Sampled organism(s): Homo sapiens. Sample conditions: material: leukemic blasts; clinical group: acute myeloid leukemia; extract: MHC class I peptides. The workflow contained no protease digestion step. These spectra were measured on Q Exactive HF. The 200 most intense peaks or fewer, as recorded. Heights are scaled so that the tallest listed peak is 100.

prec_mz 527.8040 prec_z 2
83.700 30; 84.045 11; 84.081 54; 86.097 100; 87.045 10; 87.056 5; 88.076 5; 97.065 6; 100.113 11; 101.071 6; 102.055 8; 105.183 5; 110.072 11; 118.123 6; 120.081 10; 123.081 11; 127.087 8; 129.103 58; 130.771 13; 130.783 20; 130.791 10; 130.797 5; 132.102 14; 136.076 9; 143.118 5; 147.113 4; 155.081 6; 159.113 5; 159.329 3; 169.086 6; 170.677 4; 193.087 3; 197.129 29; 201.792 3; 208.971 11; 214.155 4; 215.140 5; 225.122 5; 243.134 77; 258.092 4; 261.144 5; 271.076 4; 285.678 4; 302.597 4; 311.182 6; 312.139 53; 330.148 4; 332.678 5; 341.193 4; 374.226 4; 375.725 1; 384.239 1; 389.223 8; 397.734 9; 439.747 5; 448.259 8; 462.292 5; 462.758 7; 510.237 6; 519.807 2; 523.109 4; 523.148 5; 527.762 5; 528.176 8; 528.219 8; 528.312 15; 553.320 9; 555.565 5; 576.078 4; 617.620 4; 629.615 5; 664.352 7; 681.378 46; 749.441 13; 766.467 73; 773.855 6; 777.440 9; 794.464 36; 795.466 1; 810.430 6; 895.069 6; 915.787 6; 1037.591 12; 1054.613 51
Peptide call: GPRKNQIEI
Estimated confidence: very strong
Modifications: none; Molecular formula: C45H79N15O14; Calculated monoisotopic mass: 1053.5931 Da; Error: +0.3 ppm; Bonds covered: 6 of 8; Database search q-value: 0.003; Protein match: TGF-beta-activated kinase 1 and MAP3K7-binding protein 2 (TAB2, Q9NYJ8); Protein's organism: Homo sapiens; Measured neutral mass: 1053.593 Da
Fragment assignments: 132.102 (y1), 261.144 (y2), 374.226 (y3), 155.081 (b2), 311.182 (b3), 553.320 (b5), 681.378 (b6), 341.193 (b6 2+), 794.464 (b7), 397.734 (b7 2+), 243.134 (y2-H2O), 664.352 (b6-NH3), 332.678 (b6-NH3 2+), 777.440 (b7-NH3), 389.223 (b7-NH3 2+), 127.087 (a2), 766.467 (a7), 84.045 (E-H2O immonium), 84.081 (K-NH3 immonium), 86.097 (L/I immonium), 87.056 (N immonium), 101.071 (Q immonium), 102.055 (E immonium), 795.466 (b7 isotope)